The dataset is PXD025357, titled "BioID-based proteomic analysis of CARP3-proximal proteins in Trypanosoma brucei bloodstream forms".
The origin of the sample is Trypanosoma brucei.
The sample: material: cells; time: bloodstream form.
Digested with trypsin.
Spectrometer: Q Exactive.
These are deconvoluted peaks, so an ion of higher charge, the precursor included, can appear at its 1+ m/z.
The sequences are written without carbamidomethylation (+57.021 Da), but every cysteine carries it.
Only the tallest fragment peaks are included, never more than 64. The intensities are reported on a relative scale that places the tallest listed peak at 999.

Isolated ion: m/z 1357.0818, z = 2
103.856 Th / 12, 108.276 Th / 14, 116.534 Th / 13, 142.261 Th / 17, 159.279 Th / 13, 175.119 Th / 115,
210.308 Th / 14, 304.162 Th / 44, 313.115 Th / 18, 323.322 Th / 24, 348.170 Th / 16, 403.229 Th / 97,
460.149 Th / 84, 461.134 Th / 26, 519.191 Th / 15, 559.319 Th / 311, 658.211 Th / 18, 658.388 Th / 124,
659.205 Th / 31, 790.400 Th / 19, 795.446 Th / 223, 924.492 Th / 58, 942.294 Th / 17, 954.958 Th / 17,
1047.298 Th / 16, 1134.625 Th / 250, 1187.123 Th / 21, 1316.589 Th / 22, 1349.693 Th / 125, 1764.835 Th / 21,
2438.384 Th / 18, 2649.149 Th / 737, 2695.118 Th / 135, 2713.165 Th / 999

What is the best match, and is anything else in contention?
[Gln->pyro-Glu]-QSNM[Oxidation]SEESGGEGGDTNPLEHVGVVER, very strong, 99%

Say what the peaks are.
175.119 y1 | 304.162 y2 | 313.115 b3 | 403.229 y3 | 460.149 b4 | 559.319 y5 | 658.211 b6-H2O | 658.388 y6 | 659.205 b6-NH3 | 795.446 y7 | 924.492 y8 | 954.958 y19++ | 1134.625 y10 | 1764.835 y17 | 2713.165 precursor

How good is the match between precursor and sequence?
With a calculated m/z of 1357.0857, the error comes to -2.9 ppm.

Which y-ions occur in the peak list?
y1, y2, y3, y5, y6, y7, y8, y10, y17 and y19.

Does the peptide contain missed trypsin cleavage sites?
No.

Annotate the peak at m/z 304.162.
At m/z 304.162: y2, corresponding to the last 2 residues (ER), charge 1+.